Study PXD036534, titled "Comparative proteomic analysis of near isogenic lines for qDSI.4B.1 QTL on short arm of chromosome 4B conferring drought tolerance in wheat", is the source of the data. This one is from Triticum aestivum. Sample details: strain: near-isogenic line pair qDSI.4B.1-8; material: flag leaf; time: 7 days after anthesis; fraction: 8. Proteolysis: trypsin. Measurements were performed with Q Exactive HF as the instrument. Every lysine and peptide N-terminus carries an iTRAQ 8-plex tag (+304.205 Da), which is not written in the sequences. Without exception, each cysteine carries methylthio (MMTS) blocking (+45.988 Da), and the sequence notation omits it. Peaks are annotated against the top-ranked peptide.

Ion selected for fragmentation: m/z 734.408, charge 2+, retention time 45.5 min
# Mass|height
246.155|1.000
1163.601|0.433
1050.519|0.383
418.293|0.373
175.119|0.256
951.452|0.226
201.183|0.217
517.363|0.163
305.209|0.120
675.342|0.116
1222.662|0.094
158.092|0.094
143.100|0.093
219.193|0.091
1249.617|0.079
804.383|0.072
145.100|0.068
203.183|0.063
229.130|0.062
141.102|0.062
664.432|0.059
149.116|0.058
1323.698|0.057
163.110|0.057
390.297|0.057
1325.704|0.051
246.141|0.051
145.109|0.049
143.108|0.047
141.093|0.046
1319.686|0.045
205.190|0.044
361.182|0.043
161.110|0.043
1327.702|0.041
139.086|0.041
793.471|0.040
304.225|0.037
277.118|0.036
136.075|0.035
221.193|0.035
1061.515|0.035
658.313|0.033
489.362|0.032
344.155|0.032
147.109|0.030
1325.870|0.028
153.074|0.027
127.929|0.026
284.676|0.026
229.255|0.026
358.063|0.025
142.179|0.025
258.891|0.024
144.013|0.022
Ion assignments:
| m/z | ion |
|---|---|
| 158.09 | y(1)-NH3 |
| 175.12 | y(1) |
| 229.13 | y(2)-NH3 |
| 246.16 | y(2) |
| 277.12 | FE internal |
| 344.16 | y(3)-NH3 |
| 361.18 | y(3) |
| 390.30 | a(1) |
| 418.29 | b(1) |
| 517.36 | b(2) |
| 658.31 | y(6)-NH3 |
| 664.43 | b(3) |
| 675.34 | y(6) |
| 793.47 | b(4) |
| 804.38 | y(7) |
| 951.45 | y(8) |
| 1050.52 | y(9) |
| 1222.66 | b(8) |
Proposed peptide: IVFENTVDAR
ID confidence: firm
Elemental formula: C58[13C]7H106N17[15N]O20; Calculated mass: 1466.8036 Da; Intensity explained: 58%; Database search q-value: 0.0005; Order not fixed by the main ion series: N5-V7